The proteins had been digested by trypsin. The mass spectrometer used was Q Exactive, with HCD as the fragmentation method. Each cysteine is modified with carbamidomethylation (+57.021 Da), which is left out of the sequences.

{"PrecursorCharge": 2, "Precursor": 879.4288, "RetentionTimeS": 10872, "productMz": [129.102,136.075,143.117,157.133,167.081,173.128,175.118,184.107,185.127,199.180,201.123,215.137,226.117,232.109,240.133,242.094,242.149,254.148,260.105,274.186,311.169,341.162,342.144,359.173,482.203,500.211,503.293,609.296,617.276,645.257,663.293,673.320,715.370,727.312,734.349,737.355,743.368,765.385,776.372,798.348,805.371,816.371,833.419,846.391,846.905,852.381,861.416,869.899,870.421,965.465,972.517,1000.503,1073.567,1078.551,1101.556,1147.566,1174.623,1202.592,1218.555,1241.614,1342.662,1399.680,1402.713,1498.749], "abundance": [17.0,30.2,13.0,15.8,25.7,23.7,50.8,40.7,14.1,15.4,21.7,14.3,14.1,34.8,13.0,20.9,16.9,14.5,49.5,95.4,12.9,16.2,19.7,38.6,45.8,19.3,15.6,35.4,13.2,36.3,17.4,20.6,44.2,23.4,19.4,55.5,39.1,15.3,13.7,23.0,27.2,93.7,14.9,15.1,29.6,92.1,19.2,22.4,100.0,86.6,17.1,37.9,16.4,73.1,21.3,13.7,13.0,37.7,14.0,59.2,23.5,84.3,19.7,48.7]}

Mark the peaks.
175.118 y1 | 274.186 y2 | 609.296 y5 | 737.355 y6 | 852.381 y7 | 965.465 y8 | 1078.551 y9 | 1241.614 y10 | 1342.662 y11 | 1399.680 y12 | 1498.749 y13 | 260.105 b2 | 359.173 b3 | 242.094 b2-18 | 341.162 b3-18 | 342.144 b3-17 | 500.211 b5-17 | 232.109 a2 | 870.421 precursor-18^2 | 136.075 Y immonium

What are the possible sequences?
* QMVGTYLIDQGYDVR: very strong